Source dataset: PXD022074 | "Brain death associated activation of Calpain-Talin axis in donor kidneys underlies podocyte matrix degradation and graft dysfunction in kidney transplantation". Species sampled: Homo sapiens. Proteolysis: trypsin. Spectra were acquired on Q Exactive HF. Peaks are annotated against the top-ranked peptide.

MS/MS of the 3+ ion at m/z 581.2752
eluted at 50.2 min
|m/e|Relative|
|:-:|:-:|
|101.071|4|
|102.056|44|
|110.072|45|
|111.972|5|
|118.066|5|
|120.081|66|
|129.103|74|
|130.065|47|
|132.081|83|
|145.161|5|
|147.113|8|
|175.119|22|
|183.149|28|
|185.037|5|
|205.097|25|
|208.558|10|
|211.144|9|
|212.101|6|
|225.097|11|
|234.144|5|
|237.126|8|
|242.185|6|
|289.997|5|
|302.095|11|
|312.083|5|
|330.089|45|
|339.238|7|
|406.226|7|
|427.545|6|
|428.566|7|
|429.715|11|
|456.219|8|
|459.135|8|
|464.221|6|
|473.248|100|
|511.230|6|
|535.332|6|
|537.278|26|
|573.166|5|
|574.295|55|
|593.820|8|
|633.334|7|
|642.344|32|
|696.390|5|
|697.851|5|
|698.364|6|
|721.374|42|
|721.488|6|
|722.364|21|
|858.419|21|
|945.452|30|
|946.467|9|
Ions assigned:
y_1 175.119
y_4 473.248
y_4++ 237.126
y_5 574.295
y_6 721.374
y_7 858.419
y_7++ 429.715
y_8 945.452
y_9++ 537.278
y_10++ 593.820
y_11++ 642.344
y_11+++ 428.566
b_2 330.089
b_3 459.135
b_8++ 511.230
y_4-NH3 456.219
y_8-H2O++ 464.221
y_11-H2O++ 633.334
y_12-H2O++ 697.851
y_12-NH3++ 698.364
b_2-H2O 312.083
a_2 302.095
internal-PL-CO 183.149
internal-PL 211.144
internal-PN 212.101
internal-SH 225.097
internal-LK 242.185
internal-PLK 339.238
imm E 102.056
imm H 110.072
imm F 120.081
Likeliest peptide: C[Pyro-carbamidomethyl]WEPLKSHFTPNSR
Confidence in the match: leaning
Observed mass: 1740.804 Da